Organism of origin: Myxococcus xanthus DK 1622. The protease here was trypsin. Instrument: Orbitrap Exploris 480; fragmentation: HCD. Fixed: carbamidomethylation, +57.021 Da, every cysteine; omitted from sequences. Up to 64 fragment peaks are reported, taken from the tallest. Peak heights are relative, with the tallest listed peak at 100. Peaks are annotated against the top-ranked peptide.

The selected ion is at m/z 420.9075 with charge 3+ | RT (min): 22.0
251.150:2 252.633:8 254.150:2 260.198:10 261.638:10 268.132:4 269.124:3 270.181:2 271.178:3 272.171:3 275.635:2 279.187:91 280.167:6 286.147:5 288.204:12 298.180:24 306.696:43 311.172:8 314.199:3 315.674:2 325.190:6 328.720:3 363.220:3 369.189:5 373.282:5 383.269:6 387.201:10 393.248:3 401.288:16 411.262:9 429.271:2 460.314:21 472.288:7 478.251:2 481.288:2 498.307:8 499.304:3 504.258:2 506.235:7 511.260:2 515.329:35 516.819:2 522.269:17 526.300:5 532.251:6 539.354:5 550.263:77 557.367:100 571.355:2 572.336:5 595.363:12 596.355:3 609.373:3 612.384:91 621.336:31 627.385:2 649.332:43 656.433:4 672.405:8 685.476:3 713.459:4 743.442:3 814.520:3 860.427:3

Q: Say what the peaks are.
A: y2 = 288.204 | y3 = 401.288 | y4 = 515.329 | y5 = 612.384 | y5^2 = 306.696 | b3 = 387.201 | b4 = 550.263 | b4^2 = 275.635 | b5 = 649.332 | b7 = 860.427 | y2-NH3 = 271.178 | y4-NH3 = 498.307 | y5-NH3 = 595.363 | y5-NH3^2 = 298.180 | b2-NH3 = 269.124 | b3-H2O = 369.189 | b4-H2O = 532.251 | b8-H2O^2 = 478.251 | a4 = 522.269 | a5 = 621.336 | int. VPN = 311.172 | int. PNL = 325.190

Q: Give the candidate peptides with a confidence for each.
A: ERTYVPNLLR - 99%

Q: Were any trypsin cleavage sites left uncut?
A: 1, namely after R2.

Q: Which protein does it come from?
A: NADH-quinone oxidoreductase subunit I (nuoI, Q1D8T0), residues 15 to 24.

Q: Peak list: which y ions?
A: y2, y3, y4 and y5.

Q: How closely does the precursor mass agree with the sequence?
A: From the calculated m/z, 420.9068, an error of +1.6 ppm follows.